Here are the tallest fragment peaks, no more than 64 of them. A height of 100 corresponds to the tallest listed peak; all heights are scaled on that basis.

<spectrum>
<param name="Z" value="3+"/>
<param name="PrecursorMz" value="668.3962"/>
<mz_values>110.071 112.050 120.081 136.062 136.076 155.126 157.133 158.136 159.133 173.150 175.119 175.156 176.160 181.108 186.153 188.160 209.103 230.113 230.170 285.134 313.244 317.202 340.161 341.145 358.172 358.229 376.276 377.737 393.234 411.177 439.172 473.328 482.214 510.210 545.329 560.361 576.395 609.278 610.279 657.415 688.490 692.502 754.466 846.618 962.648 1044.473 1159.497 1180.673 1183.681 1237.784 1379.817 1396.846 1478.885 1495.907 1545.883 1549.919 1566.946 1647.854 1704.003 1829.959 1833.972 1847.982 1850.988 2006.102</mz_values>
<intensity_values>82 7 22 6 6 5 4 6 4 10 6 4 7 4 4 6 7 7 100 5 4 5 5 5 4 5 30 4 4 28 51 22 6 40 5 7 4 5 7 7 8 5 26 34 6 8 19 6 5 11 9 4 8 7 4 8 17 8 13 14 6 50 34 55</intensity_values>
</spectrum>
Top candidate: (tmt)-SVLQPPQC(cam)K(tmt)MK(tmt) [55%]; alternatively other [45%]
Annotated peaks:
- 376.276: y_1
- 317.202: b_1
- 657.415: b_4
- 754.466: b_5
- 230.170: whole tag

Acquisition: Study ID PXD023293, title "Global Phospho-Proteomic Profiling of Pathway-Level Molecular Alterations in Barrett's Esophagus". The sample was prepared from Homo sapiens. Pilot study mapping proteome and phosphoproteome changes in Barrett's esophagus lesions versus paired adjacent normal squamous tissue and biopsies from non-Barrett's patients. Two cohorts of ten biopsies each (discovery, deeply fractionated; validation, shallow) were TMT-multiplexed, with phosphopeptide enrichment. The sample: material: esophageal biopsy; multiplexed: Barrett's esophagus, paired adjacent normal and non-Barrett's control biopsies. Proteins were cut into peptides with trypsin. Analysis was carried out on Q Exactive HF-X. Peaks come from MaxQuant's processed lists, in which most multiply charged fragments are given as 1+.